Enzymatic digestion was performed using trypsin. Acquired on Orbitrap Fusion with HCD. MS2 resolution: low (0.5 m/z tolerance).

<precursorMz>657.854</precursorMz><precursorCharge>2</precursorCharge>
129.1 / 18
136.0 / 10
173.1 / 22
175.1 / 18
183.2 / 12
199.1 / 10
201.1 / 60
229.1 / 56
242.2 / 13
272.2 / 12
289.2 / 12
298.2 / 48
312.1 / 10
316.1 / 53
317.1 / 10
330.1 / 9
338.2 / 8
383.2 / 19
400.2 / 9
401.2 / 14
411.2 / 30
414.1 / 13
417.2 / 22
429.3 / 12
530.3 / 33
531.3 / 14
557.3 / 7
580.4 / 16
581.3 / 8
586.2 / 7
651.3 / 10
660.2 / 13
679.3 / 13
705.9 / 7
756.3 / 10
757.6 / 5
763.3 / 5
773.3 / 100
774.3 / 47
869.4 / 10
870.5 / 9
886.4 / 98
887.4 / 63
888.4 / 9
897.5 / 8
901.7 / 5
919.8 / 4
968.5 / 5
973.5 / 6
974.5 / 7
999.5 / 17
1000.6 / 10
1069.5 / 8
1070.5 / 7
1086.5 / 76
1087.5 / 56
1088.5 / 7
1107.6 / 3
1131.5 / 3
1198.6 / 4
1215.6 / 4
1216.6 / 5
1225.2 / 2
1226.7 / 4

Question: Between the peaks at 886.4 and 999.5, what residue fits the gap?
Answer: The gap is 113.1, which matches leucine or isoleucine (L/I), residue mass 113.1.

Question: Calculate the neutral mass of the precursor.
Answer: It is 1313.693 Da, since (m/z − 1.00728) × 2 gives that value.

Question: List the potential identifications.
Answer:
1. VESIINEIQNR | almost certain

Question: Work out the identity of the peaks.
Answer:
y6	773.3
y7	886.4
y9	1086.5
y7 M+1	887.4
a2	201.1
y9 M+1	1087.5
b2	229.1
b3	316.1
b3-H2O	298.2
y6 M+1	774.3
y4	530.3
b4-H2O	411.2
y3	417.2
y1	175.1
y8	999.5
y4 M+1	531.3
a4	401.2
b4	429.3
y2	289.2
y6-NH3	756.3
y8 M+1	1000.6
y7-NH3	869.4
y3-NH3	400.2
y5²⁺	330.1
y9-NH3	1069.5
y10	1215.6
y10-NH3	1198.6